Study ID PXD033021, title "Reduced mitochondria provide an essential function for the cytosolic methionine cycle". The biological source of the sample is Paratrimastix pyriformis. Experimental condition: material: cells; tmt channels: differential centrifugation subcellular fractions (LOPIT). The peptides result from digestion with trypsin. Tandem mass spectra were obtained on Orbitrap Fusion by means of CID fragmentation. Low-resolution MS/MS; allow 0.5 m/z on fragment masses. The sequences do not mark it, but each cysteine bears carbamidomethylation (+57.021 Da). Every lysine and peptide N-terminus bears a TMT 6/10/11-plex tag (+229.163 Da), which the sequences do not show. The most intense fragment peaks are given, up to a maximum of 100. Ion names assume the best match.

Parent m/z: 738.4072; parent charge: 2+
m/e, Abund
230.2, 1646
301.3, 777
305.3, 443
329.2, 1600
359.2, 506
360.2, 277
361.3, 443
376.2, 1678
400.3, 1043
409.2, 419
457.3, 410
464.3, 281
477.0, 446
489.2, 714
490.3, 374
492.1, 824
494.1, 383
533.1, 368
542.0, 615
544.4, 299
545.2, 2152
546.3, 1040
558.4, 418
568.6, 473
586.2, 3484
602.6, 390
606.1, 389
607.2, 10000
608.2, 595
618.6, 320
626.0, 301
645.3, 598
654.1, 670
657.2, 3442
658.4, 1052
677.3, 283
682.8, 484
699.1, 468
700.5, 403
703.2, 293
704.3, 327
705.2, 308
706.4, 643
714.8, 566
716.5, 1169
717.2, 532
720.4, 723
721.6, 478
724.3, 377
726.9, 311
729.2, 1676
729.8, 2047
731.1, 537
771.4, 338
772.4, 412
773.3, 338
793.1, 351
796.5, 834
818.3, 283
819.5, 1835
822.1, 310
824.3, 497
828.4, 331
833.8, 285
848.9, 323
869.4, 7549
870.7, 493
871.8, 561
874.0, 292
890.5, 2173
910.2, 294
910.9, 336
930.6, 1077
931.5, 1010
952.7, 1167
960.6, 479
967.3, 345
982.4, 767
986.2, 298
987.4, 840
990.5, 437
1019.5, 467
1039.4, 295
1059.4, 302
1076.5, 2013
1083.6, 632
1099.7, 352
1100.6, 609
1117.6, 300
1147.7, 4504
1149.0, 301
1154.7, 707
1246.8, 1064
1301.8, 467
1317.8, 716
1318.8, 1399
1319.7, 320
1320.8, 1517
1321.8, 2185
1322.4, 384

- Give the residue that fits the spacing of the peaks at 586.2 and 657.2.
  It works out to 71.0, which fits alanine (A) (residue mass 71.0).

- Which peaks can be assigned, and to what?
  - a1, 301.3
- b1, 329.2
- y3-NH3, 376.2
- b2, 400.3
- b3, 457.3
- y4, 494.1
- a4, 558.4
- b4, 586.2
- y5, 607.2
- y5 isotope, 608.2
- b5, 657.2
- b5 isotope, 658.4
- y6-H2O, 704.3
- parent-H2O++, 729.2
- y7, 819.5
- b7, 869.4
- y8, 890.5
- b8, 982.4
- y9, 1019.5
- y10, 1076.5
- b9, 1083.6
- y11, 1147.7
- b10, 1154.7
- b11, 1301.8

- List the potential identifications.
  - VAGEAPDLTAFR 0.99

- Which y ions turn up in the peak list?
  y4, y5, y7, y8, y9, y10 and y11.

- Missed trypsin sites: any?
  None present.

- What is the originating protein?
  Hydrocephalus-inducing protein (PAPYR_1595, A0ABQ8UX09), residues 2479 to 2490.

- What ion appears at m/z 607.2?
  What appears at m/z 607.2 is y5, namely the last 5 residues (LTAFR), charge 1+.